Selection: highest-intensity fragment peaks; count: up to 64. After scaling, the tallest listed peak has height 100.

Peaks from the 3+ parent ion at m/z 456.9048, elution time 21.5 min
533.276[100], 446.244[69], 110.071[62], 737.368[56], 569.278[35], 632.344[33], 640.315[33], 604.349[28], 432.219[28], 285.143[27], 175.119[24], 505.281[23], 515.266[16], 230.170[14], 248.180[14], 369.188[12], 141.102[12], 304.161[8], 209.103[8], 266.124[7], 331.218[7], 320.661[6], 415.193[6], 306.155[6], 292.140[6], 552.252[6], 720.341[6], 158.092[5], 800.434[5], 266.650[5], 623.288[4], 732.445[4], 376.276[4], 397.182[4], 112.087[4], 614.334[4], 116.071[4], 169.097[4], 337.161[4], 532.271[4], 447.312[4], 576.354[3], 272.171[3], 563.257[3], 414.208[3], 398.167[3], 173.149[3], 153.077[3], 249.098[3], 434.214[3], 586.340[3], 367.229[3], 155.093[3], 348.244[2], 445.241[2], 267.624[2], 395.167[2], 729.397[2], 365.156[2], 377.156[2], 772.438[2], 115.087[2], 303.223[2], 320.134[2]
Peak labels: y1 175.12, y2 304.16, y3 432.22, y4 569.28, y4++ 285.14, y5 640.32, y5++ 320.66, y6 737.37, y6++ 369.19, b1 331.22, b2 446.24, b3 533.28, b4 632.34, b5 729.40, b6 800.43, y1-NH3 158.09, y3-H2O 414.21, y3-NH3 415.19, y4-NH3 552.25, y5-NH3 623.29, y6-NH3 720.34, b3-H2O 515.27, b4-H2O 614.33, a1 303.22, a3 505.28, a4 604.35, a6 772.44, int. PA-CO 141.10, int. PA 169.10, int. AH 209.10, int. HQ 266.12, int. PAH 306.16, int. AHQ 337.16, int. HQE-H2O 377.16, int. HQE 395.17, int. PAHQ 434.21, int. PAHQE 563.26, immonium H 110.07, immonium R-NH3 112.09, intact tag 230.17
Suggested sequence: [TMT6plex]-TDSVPAHQER
ID confidence: 99%
Formula: C54[13C]4H94N17[15N]O20; Calculated monoisotopic mass: 1367.6996 Da; Precursor error: -5.2 ppm; Share of listed intensity explained: 89%; Cleavages seen: 9 of 9; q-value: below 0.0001; Protein: Holocytochrome c-type synthase (HCCS, F6YF82); Location: 92-101; Taxon: Equus caballus; Residues whose order the peaks leave open: none

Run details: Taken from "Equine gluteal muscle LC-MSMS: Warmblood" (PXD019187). Species: Equus caballus. Snap-frozen gluteal muscle in RIPA buffer; FASP trypsin digest; C18 desalting; TMT10 labelling, pooled; OFFGEL fractionation into 12 fractions; EASY-nLC 1200 C18 nano-LC; Q Exactive HF-X, top 20 HCD. Sample details: strain: Warmblood; material: gluteus medius muscle; mixed groups: myofibrillar myopathy and control horses in one TMT10 set; extract: RIPA buffer protein extract, tryptic peptides. The peptides result from digestion with trypsin.